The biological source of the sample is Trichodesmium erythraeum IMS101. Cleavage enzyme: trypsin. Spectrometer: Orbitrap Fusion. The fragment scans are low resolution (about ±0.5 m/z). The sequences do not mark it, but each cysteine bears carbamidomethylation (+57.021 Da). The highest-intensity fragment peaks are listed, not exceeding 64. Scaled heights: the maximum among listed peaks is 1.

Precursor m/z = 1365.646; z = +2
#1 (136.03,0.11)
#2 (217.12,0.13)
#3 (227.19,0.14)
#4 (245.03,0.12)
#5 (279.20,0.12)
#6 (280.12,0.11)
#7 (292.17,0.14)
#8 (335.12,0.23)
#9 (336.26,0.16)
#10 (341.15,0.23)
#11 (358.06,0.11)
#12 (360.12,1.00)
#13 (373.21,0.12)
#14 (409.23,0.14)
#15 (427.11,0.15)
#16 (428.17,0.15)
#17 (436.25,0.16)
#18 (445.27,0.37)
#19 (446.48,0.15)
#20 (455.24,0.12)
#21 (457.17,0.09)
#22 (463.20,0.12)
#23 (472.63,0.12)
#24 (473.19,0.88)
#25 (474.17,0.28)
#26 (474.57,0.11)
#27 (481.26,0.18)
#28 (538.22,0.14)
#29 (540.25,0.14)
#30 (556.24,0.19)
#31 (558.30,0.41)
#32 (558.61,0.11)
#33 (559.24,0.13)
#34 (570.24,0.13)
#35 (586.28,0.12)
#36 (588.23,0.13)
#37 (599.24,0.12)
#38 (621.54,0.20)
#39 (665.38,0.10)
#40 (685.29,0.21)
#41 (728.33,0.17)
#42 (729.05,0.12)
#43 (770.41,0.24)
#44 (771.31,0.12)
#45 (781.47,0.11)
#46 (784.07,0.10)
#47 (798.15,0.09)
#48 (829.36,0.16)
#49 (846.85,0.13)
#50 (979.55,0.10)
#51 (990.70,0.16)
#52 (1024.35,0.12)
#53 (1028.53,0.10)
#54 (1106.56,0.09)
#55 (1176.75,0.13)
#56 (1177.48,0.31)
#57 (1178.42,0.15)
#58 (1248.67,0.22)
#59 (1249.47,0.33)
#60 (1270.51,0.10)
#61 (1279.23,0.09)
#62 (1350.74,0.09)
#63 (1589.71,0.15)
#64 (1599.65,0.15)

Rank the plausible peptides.
  LPFDLPEAEEELVAGYQTEYTGMK 0.99

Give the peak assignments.
  335.12 y3 +GMK
  436.25 y4 +T
  599.24 y5 +Y
  728.33 y6 +E
  829.36 y7 +T
  1177.48 y10 +GYQ
  1248.67 y11 +A
  1589.71 y14 +ELV
  1024.35 y18++
  358.06 b3 +LPF
  473.19 b4 +D
  586.28 b5 +L
  1270.51 b11
  455.24 b4-H2O
  665.38 b6-H2O
  445.27 a4
  558.30 a5
  136.03 Imm-Y
  474.17 b4 M+1
  1178.42 y10 M+1

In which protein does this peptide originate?
NAD(P)H-quinone oxidoreductase subunit 1 (ndhA, Q115G5), residues 230 to 253.

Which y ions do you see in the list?
y3, y4, y5, y6, y7, y10, y11, y14 and y18.

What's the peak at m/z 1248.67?
m/z 1248.67 corresponds to y11, i.e. the last 11 residues (AGYQTEYTGMK), charge 1+.